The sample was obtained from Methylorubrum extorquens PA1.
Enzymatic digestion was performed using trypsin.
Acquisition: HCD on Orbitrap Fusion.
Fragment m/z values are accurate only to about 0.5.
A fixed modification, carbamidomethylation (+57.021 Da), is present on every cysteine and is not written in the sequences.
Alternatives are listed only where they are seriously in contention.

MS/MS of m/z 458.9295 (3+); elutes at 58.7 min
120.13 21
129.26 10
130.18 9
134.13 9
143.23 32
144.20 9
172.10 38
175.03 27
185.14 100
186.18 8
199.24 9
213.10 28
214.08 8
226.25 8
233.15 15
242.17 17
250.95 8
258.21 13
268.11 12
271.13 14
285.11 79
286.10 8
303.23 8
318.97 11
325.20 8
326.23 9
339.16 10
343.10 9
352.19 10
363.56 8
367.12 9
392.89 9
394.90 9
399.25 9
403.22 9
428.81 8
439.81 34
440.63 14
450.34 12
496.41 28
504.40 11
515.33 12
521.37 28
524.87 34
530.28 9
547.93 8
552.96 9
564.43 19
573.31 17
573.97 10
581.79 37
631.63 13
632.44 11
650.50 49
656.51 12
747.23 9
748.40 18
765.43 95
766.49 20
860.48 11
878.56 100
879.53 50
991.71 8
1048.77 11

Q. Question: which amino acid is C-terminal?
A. Arginine (R)

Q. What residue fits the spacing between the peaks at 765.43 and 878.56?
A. gap=113.13; residue=leucine or isoleucine (L/I); residue mass=113.08

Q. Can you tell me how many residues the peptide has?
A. Number of residues: 12.

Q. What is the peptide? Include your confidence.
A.
1. IVNGLLDEAFKR	almost certain

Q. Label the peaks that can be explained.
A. 175.03 -> y1, 303.23 -> y2, 450.34 -> y3, 521.37 -> y4, 650.50 -> y5, 765.43 -> y6, 878.56 -> y7, 439.81 -> y7^2, 991.71 -> y8, 496.41 -> y8^2, 1048.77 -> y9, 524.87 -> y9^2, 581.79 -> y10^2, 631.63 -> y11^2, 213.10 -> b2, 363.56 -> b7^2, 285.11 -> y2-18, 504.40 -> y4-17, 185.14 -> a2, 120.13 -> immonium F, 766.49 -> y6 isotope, 879.53 -> y7 isotope

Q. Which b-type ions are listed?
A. b2 and b7.

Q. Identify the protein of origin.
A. BolA-like protein (TK0001_2501, A0A2N9AP73), residues 66 to 77 (not unique: other genes encoding it, 1).

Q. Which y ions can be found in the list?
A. y1, y2, y3, y4, y5, y6, y7, y8, y9, y10 and y11.

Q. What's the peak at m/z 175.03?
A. The signal at m/z 175.03 is annotated y1: the last residue (R), charge 1+.